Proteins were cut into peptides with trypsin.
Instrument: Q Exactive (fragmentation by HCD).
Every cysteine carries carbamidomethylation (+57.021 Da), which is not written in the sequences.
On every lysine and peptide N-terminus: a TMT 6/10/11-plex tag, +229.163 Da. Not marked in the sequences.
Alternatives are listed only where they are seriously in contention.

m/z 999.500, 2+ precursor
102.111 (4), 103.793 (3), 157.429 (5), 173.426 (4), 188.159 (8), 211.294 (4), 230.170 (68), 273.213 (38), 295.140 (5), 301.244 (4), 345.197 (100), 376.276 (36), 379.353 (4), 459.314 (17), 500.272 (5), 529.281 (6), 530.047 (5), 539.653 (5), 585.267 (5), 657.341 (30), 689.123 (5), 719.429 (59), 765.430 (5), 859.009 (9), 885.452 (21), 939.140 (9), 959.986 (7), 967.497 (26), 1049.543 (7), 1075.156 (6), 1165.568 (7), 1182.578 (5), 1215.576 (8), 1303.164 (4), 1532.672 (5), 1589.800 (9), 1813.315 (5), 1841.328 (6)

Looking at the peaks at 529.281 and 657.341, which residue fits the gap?
For a gap of 128.060, the match is glutamine (Q), with residue mass 128.059.

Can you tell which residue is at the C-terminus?
Lysine (K)

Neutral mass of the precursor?
M = (m/z − 1.00728) × 2 = 1996.985 Da.

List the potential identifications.
DPSQIDSNEPYM(ox)K
Match probability: 0.99
Other contenders: none found

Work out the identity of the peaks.
* 230.170 = whole tag
* 345.197 = b1
* 376.276 = y1
* 459.314 = y2-CH4SO
* 529.281 = b3
* 657.341 = b4
* 719.429 = y4-CH4SO
* 885.452 = b6
* 967.497 = p-CH4SO²⁺
* 1049.543 = y7-CH4SO
* 1215.576 = b9
* 1589.800 = y12-CH4SO

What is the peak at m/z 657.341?
Peak m/z 657.341 -> b4: the first 4 residues (DPSQ), charge 1+.